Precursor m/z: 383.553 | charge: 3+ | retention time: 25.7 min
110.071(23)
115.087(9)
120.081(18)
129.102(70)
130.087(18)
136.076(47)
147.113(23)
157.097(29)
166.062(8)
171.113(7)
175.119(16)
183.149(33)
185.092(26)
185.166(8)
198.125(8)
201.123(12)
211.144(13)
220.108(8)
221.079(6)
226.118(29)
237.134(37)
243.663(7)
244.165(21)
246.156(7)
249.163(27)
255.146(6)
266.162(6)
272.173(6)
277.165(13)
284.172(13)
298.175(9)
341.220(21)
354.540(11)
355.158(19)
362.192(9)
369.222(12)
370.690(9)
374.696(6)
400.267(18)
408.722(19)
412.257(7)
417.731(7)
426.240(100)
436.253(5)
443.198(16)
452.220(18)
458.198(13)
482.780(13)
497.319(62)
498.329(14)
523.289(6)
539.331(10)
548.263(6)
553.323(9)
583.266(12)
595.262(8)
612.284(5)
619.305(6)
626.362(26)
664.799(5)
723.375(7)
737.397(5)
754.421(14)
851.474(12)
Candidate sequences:
- SPLPQEPPRK - confident
PTMs: none | Intensity explained: 45% | Neutral mass: 1147.637 Da
Ions assigned: 129.102 y(1)-H2O, 130.087 y(1)-NH3, 147.113 y(1), 157.097 a(2), 185.092 b(2), 249.163 y(4)²⁺, 298.175 b(3), 354.540 y(9)³⁺, 400.267 y(3), 417.731 y(7)-NH3²⁺, 426.240 y(7)²⁺, 436.253 internal PLPQ, 482.780 y(8)²⁺, 497.319 y(4), 523.289 b(5), 626.362 y(5), 737.397 y(6)-NH3, 754.421 y(6), 851.474 y(7)

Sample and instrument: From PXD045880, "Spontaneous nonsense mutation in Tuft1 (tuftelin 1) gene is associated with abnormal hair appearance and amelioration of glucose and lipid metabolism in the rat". Sample origin: Rattus norvegicus. The study asks how a spontaneous nonsense mutation in the Tuft1 gene, found in the BXH6 recombinant inbred rat strain, affects glucose and lipid metabolism. Liver proteomes of four wild-type and four Tuft1 mutant BXH6 rats were compared by label-free DDA proteomics. Recorded for this sample: strain: BXH6 recombinant inbred; material: liver; genotype: Tuft1 nonsense mutant. Digestion of the proteins employed trypsin. Precursors were fragmented using HCD; instrument: Orbitrap Exploris 480.